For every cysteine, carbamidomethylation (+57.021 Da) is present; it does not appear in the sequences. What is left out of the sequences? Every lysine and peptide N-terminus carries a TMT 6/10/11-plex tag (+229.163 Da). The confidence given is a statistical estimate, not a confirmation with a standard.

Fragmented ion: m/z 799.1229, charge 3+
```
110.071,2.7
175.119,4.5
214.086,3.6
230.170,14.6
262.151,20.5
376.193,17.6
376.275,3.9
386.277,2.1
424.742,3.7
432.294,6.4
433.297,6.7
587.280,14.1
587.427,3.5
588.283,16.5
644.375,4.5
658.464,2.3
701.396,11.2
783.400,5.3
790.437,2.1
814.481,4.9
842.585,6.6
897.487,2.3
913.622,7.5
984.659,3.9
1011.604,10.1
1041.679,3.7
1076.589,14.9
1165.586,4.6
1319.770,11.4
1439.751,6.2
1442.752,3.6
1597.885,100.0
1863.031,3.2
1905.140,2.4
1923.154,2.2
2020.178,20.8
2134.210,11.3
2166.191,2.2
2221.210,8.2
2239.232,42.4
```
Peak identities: [(175.119, "y1"), (230.170, "cleaved tag"), (262.151, "y2"), (376.193, "y3"), (386.277, "b3^2"), (424.742, "y5^2"), (587.427, "b1"), (658.464, "b2"), (842.585, "b4"), (913.622, "b5"), (984.659, "b6"), (1041.679, "b7"), (1076.589, "y7"), (1319.770, "b9"), (1905.140, "b12"), (2020.178, "b13"), (2134.210, "b14")]
Rank 1: KALAAAGYDVEKN(+0.98)NSR
Probability: 85%
Competing matches: KALAAAGYDVEKNN(+0.98)SR (15%)
Same sequence; the site is what is uncertain.
Modifications: deamidation on N13 | Theoretical neutral mass: 2394.3476 Da | Error: -0.3 ppm | Intensity explained: 36% | Bond coverage: 13 of 15 | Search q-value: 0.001 | Neutral mass: 2394.347 Da

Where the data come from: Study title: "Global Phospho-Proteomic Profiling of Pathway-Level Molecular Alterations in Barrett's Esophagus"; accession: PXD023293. Sample species: Homo sapiens. The sample: material: esophageal biopsy; multiplexed: Barrett's esophagus, paired adjacent normal and non-Barrett's control biopsies. Enzyme used for proteolysis: trypsin. Which instrument? Q Exactive HF-X. Peaks come from MaxQuant's processed lists, in which most multiply charged fragments are given as 1+.